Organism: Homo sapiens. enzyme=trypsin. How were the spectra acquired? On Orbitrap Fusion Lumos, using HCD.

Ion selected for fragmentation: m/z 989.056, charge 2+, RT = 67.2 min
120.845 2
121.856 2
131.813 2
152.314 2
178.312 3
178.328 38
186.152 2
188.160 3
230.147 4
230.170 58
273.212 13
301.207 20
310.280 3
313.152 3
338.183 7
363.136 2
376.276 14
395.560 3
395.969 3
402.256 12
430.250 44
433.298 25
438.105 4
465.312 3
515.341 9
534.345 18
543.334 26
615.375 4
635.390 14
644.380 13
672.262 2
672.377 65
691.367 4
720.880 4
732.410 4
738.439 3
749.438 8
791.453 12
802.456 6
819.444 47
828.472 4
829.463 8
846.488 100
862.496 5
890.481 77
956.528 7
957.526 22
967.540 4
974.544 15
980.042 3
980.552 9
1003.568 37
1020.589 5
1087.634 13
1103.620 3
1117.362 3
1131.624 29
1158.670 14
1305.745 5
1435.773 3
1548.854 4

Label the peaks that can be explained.
| m/z | ion |
|---|---|
| 376.276 | y1 |
| 433.298 | y2 |
| 534.345 | y3 |
| 635.390 | y4 |
| 749.438 | y5 |
| 846.488 | y6 |
| 974.544 | y7 |
| 1087.634 | y8 |
| 1158.670 | y9 |
| 1305.745 | y10 |
| 301.207 | b1 |
| 430.250 | b2 |
| 543.334 | b3 |
| 672.377 | b4 |
| 819.444 | b5 |
| 890.481 | b6 |
| 1003.568 | b7 |
| 1131.624 | b8 |
| 732.410 | y5-NH3 |
| 828.472 | y6-H2O |
| 829.463 | y6-NH3 |
| 956.528 | y7-H2O |
| 957.526 | y7-NH3 |
| 273.212 | a1 |
| 402.256 | a2 |
| 515.341 | a3 |
| 644.380 | a4 |
| 791.453 | a5 |
| 980.552 | precursor-NH3²⁺ |
| 313.152 | internal PNT |
| 230.170 | whole tag |

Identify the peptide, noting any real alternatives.
- (tmt)-AELEFAIQPNTTGK(tmt), firm, 99%